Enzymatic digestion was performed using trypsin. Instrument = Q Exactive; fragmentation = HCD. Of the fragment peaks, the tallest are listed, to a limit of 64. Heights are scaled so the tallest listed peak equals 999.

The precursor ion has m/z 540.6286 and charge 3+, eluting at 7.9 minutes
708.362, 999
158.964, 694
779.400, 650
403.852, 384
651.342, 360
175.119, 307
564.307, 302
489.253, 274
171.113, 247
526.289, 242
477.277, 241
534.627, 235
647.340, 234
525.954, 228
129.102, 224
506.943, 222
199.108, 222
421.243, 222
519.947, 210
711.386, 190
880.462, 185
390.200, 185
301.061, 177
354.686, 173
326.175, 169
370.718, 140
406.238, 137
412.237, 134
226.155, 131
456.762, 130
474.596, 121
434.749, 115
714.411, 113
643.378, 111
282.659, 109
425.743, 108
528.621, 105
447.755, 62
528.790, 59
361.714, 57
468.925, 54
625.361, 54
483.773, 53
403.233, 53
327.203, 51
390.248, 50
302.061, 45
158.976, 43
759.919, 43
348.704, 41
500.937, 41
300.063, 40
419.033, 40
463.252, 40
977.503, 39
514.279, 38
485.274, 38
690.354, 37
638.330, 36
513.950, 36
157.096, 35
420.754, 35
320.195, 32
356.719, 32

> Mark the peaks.
| m/z | ion |
|---|---|
| 175.12 | y1 +R |
| 390.25 | y3 +SK |
| 477.28 | y4 +S |
| 564.31 | y5 +S |
| 282.66 | y5++ |
| 651.34 | y6 +S |
| 326.18 | y6++ |
| 708.36 | y7 +G |
| 354.69 | y7++ |
| 779.40 | y8 +A |
| 390.20 | y8++ |
| 977.50 | y10 +PT |
| 489.25 | y10++ |
| 647.34 | y13++ +KTS |
| 711.39 | y14++ +K |
| 474.60 | y14+++ |
| 759.92 | y15++ +P |
| 506.94 | y15+++ |
| 199.11 | b2 +TP |
| 327.20 | b3 +K |
| 643.38 | b6 +KTS |
| 370.72 | b7++ +P |
| 421.24 | b8++ +T |
| 456.76 | b9++ +A |
| 485.27 | b10++ +G |
| 528.79 | b11++ +S |
| 690.35 | y7-H2O |
| 638.33 | y13-H2O++ |
| 625.36 | b6-H2O |
| 361.71 | b7-H2O++ |
| 412.24 | b8-H2O++ |
| 447.76 | b9-H2O++ |
| 171.11 | a2 |
| 534.63 | p-H2O+++ |
| 226.16 | int PK |

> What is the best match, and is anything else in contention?
TPKKTSPTAGSSSSKR
P(correct): 99%
Also possible: nothing close